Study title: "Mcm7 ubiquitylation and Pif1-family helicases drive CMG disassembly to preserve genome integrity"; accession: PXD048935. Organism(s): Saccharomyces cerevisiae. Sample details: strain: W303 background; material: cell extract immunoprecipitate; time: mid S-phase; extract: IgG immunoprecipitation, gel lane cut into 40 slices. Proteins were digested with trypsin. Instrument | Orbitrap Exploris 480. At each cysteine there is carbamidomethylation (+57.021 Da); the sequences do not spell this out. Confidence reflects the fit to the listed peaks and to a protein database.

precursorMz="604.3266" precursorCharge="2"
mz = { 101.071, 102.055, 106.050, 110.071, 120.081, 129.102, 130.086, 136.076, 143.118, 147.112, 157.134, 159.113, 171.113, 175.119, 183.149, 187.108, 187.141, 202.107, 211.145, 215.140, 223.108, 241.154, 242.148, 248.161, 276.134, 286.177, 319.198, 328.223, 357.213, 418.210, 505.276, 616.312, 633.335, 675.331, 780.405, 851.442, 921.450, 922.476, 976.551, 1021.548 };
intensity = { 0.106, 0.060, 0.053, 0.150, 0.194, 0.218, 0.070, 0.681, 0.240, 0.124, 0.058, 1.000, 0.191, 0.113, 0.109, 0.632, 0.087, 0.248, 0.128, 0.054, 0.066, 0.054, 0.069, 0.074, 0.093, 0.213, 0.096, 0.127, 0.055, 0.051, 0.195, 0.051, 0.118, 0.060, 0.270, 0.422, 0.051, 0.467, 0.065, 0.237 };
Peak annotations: 147.112 is y1 | 248.161 is y2 | 319.198 is y3 | 505.276 is y4 | 633.335 is y5 | 780.405 is y6 | 851.442 is y7 | 922.476 is y8 | 1021.548 is y9 | 187.108 is b2 | 286.177 is b3 | 357.213 is b4 | 129.102 is y1-H2O | 130.086 is y1-NH3 | 616.312 is y5-NH3 | 159.113 is a2 | 143.118 is internal VA-CO | 171.113 is internal VA | 242.148 is internal VAA | 276.134 is internal FQ | 418.210 is internal AAFQ | 101.071 is immonium Q | 120.081 is immonium F
Likeliest peptide: SVVAAFQWATK
Match probability: 0.99
Modified residues: none | Formula: C57H86N14O15 | Calculated monoisotopic mass: 1206.6397 Da | Explained intensity: 71% | From protein: Elongation factor 2 (EFT1, P32324) | Protein positions: 662-672 | Specificity: one end was not made by the enzyme